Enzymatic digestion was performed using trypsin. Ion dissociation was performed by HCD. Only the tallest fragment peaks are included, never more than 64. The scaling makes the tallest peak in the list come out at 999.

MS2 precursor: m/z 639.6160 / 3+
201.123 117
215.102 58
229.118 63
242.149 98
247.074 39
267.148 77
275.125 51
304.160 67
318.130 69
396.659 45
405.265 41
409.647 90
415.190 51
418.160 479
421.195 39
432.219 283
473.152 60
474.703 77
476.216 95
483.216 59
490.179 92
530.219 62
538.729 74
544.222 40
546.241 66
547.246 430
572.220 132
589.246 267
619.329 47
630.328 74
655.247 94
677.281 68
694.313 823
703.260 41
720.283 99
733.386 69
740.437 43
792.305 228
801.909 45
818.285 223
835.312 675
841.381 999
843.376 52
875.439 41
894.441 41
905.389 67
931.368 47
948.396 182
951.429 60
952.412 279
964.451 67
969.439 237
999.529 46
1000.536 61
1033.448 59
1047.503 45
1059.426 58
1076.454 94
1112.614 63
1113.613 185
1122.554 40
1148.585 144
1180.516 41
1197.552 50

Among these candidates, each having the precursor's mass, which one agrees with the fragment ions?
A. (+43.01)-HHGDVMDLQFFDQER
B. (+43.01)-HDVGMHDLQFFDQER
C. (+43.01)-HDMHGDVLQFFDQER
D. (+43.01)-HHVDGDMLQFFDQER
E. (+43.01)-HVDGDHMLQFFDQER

Selected: A, (+43.01)-HHGDVMDLQFFDQER.

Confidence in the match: very high
Annotation: 201.123: int. DL-CO | 215.102: int. DV | 229.118: int. DL | 242.149: int. LQ | 247.074: int. MD | 304.160: y2 | 318.130: b2 | 415.190: y3-NH3 | 418.160: b7^2 | 421.195: y6^2 | 432.219: y3 | 474.703: b8^2 | 476.216: y7-H2O^2 | 490.179: b4 | 530.219: y4-NH3 | 538.729: b9^2 | 547.246: y4 | 589.246: b5 | 677.281: y5-NH3 | 694.313: y5 | 720.283: b6 | 835.312: b7 | 841.381: y6 | 948.396: b8 | 951.429: y7-H2O | 952.412: y7-NH3 | 969.439: y7 | 1059.426: b9-NH3 | 1076.454: b9 | 1180.516: y9-NH3 | 1197.552: y9